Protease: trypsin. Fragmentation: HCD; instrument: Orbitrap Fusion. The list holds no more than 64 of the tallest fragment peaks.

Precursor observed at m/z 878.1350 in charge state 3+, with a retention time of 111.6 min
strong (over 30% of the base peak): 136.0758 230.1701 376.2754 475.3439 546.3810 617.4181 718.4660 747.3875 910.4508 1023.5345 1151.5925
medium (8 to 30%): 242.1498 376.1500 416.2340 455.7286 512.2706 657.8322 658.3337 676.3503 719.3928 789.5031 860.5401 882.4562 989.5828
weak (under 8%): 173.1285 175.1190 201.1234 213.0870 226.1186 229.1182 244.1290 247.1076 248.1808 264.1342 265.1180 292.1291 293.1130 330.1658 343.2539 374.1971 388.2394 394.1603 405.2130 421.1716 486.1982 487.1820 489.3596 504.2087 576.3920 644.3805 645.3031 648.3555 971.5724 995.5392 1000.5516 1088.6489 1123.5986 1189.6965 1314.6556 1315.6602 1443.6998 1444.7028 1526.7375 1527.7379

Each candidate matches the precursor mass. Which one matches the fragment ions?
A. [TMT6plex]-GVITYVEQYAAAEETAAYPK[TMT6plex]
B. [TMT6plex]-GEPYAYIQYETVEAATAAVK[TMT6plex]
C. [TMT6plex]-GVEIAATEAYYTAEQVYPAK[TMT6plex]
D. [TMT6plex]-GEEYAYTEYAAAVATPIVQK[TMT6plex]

Best fit: B
The number of matched b and y ions is 1 for A, 18 for B, 2 for C and 2 for D.

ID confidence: 99%
Assignments: 376.2754 is y1, 475.3439 is y2, 546.3810 is y3, 617.4181 is y4, 718.4660 is y5, 789.5031 is y6, 860.5401 is y7, 989.5828 is y8, 1088.6489 is y9, 1189.6965 is y10, 416.2340 is b2, 676.3503 is b4, 747.3875 is b5, 910.4508 is b6, 1023.5345 is b7, 1151.5925 is b8, 1314.6556 is b9, 1443.6998 is b10, 971.5724 is y8-18, 658.3337 is b4-18, 1526.7375 is b11-18, 388.2394 is a2, 648.3555 is a4, 719.3928 is a5, 882.4562 is a6, 995.5392 is a7, 1123.5986 is a8, 173.1285 is int(TV-28), 201.1234 is int(TV), 226.1186 is int(AAT-18), 229.1182 is int(VE), 242.1498 is int(IQ), 244.1290 is int(AAT), 264.1342 is int(QY-28), 265.1180 is int(YE-28), 292.1291 is int(QY), 293.1130 is int(YE), 330.1658 is int(ETV), 376.1500 is int(YET-18), 394.1603 is int(YET), 405.2130 is int(YIQ), 421.1716 is int(QYE), 136.0758 is immonium Y, 230.1701 is cleaved tag, 1315.6602 is b9 iso1, 1444.7028 is b10 iso1, 1527.7379 is b11-18 iso1